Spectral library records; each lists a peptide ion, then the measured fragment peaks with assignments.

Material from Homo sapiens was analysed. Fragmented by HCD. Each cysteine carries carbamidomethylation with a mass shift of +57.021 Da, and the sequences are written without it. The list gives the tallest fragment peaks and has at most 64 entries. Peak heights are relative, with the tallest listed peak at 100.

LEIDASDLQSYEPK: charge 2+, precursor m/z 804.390
110.0721 5
110.9949 4
120.0816 10
129.1029 37 y1-H2O
136.0765 18 imm Y
147.1134 14 y1
147.6285 5
151.9374 5
152.8957 8
159.0925 8
175.1202 18
181.0620 6
199.1817 8
201.1236 9 internal-ID-CO
202.0623 6
202.0822 5
206.2814 6
215.1402 60 a2
221.0558 6
226.1569 6 y2-H2O
229.1192 12 internal-ID
243.1349 100 b2
244.1673 50 y2
284.0115 9
300.1553 8 internal-IDA
317.2212 8
350.1558 8
350.8023 7
355.1990 12 y3-H2O
373.2102 9 y3
390.3748 7
417.1819 10
594.1547 15
623.3051 12 y5
691.3657 10
699.9860 10
714.8506 9
734.3406 10 y6-NH3
740.3338 12
751.3655 14 y6
755.9033 12
784.3887 11
794.2653 10
864.4472 16 y7
901.5069 56
979.4677 16 y8
1015.6032 12
1018.5311 12
1066.5125 35 y9
1137.5496 39 y10
1252.5819 37 y11
1365.6720 18 y12
1366.6842 29 y12 13C
Probability correct: 90%